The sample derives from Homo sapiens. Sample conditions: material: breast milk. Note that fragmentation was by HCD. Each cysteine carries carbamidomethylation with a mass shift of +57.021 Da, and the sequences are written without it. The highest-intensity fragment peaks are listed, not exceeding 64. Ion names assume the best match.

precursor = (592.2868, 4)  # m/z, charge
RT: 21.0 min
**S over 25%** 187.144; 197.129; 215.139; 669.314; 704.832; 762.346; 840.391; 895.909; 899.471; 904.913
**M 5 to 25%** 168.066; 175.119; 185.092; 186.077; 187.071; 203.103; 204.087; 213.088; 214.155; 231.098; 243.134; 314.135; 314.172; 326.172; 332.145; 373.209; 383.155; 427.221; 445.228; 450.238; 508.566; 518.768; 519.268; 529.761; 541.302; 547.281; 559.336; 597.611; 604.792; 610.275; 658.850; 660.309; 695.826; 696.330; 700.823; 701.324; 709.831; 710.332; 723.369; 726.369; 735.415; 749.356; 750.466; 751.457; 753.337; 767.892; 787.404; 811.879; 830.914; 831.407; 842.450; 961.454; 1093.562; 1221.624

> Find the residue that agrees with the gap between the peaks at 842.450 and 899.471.
The difference is 57.021, which corresponds to glycine (G), residue mass 57.021.

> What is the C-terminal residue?
R, that is, arginine.

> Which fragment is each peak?
- 175.119: y1+
- 187.071: int. EG
- 187.144: a2+
- 197.129: b2-H2O+
- 203.103: int. TE-CO
- 213.088: int. TE-H2O
- 215.139: b2+
- 231.098: int. TE
- 243.134: int. IE
- 314.135: int. TET-H2O
- 326.172: b3-H2O+
- 332.145: int. TET
- 427.221: b4-H2O+
- 445.228: b4+
- 450.238: y8++
- 508.566: y14+++
- 518.768: y9++
- 519.268: y9++ iso1
- 547.281: y10++
- 559.336: y4+
- 604.792: y11++
- 660.309: y12-H2O++
- 669.314: y12++
- 695.826: y13-H2O++
- 696.330: y13-H2O++ iso1
- 704.832: y13++
- 726.369: b7-H2O+
- 753.337: y14-H2O++
- 762.346: y14++
- 811.879: y15++
- 840.391: y16++
- 842.450: y7+
- 895.909: y17-H2O++
- 899.471: y8+
- 904.913: y17++
- 961.454: y18++

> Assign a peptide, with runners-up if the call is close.
- LTETIEGVDAEDGHGPGEQQKR | 99%